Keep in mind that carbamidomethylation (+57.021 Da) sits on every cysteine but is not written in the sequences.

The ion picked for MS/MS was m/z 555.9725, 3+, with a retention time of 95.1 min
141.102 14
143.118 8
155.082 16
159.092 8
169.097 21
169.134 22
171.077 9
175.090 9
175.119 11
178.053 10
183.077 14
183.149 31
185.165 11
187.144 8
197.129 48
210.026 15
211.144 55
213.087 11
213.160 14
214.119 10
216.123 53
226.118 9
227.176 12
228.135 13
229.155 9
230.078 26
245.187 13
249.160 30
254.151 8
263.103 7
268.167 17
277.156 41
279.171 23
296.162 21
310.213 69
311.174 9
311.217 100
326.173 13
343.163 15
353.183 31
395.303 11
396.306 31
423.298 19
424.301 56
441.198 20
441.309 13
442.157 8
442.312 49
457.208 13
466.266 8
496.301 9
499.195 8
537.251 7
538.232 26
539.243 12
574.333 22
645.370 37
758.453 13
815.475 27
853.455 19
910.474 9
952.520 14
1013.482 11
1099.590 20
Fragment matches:
175.119: y1 +R
496.301: y4 +HLA
853.455: y7 +DEL
952.520: y8 +V
1099.590: y9 +F
169.097: b2 +PA
268.167: b3 +V
910.474: b9-H2O
141.102: a2
Assignment: PAVGEIFVDELHLAR
Confidence in the match: likely
Precursor neutral mass: 1664.896 Da

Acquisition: Sample from Homo sapiens. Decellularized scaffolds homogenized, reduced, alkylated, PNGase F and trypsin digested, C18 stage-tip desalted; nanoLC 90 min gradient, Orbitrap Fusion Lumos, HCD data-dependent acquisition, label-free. The digesting enzyme was trypsin. Recorded with HCD fragmentation (instrument: Orbitrap Fusion Lumos).